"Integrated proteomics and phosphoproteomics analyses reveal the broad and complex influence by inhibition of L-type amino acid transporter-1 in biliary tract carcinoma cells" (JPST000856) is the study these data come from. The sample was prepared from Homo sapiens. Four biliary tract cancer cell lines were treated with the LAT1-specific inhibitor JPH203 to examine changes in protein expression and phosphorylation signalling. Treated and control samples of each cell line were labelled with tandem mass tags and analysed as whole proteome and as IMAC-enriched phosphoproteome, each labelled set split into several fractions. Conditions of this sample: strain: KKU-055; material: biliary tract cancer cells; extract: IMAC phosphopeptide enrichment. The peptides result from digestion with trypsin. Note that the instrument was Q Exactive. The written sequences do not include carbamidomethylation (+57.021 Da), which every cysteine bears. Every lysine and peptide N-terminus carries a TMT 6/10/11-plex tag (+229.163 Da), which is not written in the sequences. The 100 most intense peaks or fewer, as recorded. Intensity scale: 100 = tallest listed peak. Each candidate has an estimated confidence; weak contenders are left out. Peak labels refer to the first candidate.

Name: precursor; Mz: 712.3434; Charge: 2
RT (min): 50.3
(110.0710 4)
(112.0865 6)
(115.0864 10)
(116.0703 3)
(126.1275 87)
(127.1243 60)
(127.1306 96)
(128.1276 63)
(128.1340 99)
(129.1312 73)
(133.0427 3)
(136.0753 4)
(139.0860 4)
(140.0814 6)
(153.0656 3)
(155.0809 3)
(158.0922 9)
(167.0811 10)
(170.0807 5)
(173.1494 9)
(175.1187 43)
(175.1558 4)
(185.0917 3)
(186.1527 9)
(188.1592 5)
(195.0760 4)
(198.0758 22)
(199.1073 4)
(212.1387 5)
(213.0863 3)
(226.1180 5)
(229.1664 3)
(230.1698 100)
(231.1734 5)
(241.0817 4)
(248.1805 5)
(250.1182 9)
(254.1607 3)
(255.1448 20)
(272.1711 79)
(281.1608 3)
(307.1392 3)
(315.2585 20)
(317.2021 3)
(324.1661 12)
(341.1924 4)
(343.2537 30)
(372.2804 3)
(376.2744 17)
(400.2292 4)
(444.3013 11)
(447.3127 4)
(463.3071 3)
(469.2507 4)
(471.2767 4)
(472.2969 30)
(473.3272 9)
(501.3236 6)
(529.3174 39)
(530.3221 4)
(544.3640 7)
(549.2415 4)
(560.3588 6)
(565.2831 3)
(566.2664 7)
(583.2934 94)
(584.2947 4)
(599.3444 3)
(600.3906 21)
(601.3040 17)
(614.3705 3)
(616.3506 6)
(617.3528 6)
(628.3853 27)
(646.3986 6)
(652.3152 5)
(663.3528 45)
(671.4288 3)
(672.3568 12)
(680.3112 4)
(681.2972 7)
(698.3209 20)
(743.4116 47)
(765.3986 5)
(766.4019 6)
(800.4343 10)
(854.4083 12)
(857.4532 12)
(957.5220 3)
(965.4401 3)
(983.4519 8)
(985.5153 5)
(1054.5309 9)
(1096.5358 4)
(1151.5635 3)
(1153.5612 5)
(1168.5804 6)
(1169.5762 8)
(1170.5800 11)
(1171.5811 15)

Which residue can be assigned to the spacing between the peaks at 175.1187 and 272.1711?
Observed difference: 97.0524. Matching residue: proline (P). Residue mass: 97.0528.

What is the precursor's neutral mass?
1422.672 Da = 2 × (m/z − 1.00728).

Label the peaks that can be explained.
112.0865	Imm-R-NH3
126.1275	reporter ion
127.1243	reporter ion
127.1306	reporter ion
128.1276	reporter ion
128.1340	reporter ion
129.1312	reporter ion
158.0922	y1-NH3
175.1187	y1
230.1698	cleaved tag
231.1734	cleaved tag 13C
254.1607	y2-H2O
255.1448	y2-NH3
272.1711	y2
315.2585	a1
341.1924	y3-H3PO4
343.2537	b1
444.3013	a2
469.2507	y4-H3PO4
472.2969	b2
501.3236	a3
529.3174	b3
530.3221	b3 13C
583.2934	y6-H3PO4
584.2947	y6-H3PO4 13C
600.3906	a4
628.3853	b4
663.3528	parent-H3PO4^2+
698.3209	y7-H3PO4
743.4116	b5
800.4343	b6
854.4083	y9-H3PO4
857.4532	b7
957.5220	a8
983.4519	y10-H3PO4
985.5153	b8
1054.5309	b9-H3PO4

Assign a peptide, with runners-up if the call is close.
LEGVDGGQS[Phospho]PR
Confidence: firm, 99%

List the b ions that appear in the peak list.
b1, b2, b3, b4, b5, b6, b7 and b8.

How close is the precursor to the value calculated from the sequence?
Calculated m/z 712.3426 implies an error of +1.1 ppm.

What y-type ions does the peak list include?
y1 and y2.

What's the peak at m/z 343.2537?
The peak at m/z 343.2537 is the ion b1, which here means the first residue (L), charge 1+.